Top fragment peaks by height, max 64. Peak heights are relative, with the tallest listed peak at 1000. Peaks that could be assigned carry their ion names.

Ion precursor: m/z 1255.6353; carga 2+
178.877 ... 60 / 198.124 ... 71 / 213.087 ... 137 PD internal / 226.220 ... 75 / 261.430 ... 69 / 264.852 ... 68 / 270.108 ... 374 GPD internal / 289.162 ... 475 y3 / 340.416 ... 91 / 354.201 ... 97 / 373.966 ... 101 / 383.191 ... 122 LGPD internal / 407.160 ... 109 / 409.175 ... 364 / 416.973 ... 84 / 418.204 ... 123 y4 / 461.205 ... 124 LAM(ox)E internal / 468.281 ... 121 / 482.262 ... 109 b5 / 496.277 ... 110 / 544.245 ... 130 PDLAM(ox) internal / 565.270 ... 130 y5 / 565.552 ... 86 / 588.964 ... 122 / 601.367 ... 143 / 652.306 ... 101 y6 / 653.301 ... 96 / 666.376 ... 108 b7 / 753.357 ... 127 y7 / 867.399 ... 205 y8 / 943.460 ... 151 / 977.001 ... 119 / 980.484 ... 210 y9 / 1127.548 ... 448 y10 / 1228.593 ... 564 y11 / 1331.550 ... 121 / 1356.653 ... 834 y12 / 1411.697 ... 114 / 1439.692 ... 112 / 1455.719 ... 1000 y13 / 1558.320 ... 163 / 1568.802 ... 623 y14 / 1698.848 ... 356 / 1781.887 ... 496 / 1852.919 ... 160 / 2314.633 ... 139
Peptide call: VLGPDLAM(ox)EIVQTFLNTSFEGGR - near certain, 99%
Formula: C111H176N28O36S | Matched intensity: 61% | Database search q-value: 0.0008 | Protein: Ribose 5-phosphate isomerase B (rpiB, B5Y8G5) | Observed mass: 2509.256 Da

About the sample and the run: The sample: organism: SEM1b microbial consortium (Ruminiclostridium thermocellum, Coprothermobacter proteolyticus, Methanothermobacter thermautotrophicus and others); material: cells from culture; medium: spruce cellulose medium; time: 13 h. The protease used was trypsin. Which instrument and fragmentation? Q Exactive and HCD.